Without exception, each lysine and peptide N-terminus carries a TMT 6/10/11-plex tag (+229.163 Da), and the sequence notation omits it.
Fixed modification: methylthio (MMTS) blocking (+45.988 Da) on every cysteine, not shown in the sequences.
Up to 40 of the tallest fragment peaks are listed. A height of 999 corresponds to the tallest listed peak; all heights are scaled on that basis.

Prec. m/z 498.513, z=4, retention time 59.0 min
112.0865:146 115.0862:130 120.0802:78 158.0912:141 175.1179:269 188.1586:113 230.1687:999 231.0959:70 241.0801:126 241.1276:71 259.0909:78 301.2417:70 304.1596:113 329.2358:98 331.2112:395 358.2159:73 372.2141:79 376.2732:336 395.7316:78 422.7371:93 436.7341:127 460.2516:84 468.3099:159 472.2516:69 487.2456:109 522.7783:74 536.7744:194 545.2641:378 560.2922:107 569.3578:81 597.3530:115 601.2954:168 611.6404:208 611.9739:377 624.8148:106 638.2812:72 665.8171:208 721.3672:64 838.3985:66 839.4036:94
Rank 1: VREEEAEEEERK
Confidence in the match: confident, 99%
Other possibilities: nothing close
Intensity explained: 55%
Neutral mass: 1990.023 Da
Residues whose order the peaks leave open: R2-E4, E10-R11
Marked peaks: 112.0865: Imm-R-NH3 | 230.1687: intact tag | 301.2417: a1 | 329.2358: b1 | 331.2112: y3++ | 372.2141: b4++ | 376.2732: y1 | 395.7316: y4++ | 436.7341: b5++ | 460.2516: y5++ | 468.3099: b2-NH3 | 472.2516: b6++ | 536.7744: b7++ | 560.2922: y7++ | 597.3530: b3-NH3 | 601.2954: b8++ | 624.8148: y8++ | 665.8171: b9++

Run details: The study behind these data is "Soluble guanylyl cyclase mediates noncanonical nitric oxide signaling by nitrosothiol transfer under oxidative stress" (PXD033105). Species listed for the study: Mus musculus and Rattus norvegicus. Digestion enzyme: trypsin. The instrument was Q Exactive HF.